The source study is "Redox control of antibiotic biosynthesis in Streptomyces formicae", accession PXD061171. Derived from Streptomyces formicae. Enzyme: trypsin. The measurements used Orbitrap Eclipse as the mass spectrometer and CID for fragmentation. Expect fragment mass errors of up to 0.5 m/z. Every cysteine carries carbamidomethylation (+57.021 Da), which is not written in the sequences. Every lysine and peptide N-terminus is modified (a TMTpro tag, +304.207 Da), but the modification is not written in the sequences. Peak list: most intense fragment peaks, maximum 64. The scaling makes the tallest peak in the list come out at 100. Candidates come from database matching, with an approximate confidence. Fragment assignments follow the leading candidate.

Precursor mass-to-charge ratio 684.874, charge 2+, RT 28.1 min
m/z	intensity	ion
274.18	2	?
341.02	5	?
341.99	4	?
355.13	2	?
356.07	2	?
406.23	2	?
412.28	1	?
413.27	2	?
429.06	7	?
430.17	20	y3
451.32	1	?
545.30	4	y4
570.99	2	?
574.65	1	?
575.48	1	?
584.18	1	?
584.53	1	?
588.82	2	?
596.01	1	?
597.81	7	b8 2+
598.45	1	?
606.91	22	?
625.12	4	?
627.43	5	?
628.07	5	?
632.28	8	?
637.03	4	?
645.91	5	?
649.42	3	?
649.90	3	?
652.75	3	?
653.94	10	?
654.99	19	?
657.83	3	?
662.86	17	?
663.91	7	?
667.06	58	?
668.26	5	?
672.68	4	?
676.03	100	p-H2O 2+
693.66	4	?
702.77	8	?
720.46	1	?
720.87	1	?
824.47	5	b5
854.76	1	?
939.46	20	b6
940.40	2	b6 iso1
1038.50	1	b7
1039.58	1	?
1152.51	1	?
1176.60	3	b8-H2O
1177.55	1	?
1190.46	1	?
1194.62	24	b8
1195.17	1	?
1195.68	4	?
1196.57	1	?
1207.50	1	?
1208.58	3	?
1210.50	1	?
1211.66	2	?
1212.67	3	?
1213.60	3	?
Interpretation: TTSTEDVRR, probability 99%
Chemical formula: C49[13C]7H98N16[15N]2O21
Monoisotopic mass: 1367.7329 Da
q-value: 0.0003
Protein: Peptidase S45, penicillin amidase (KY5_0653c, A0A291Q1Q8)
Taxon: Streptomyces formicae
Precursor neutral mass: 1367.733 Da
Residues the ladder does not order: T1-E5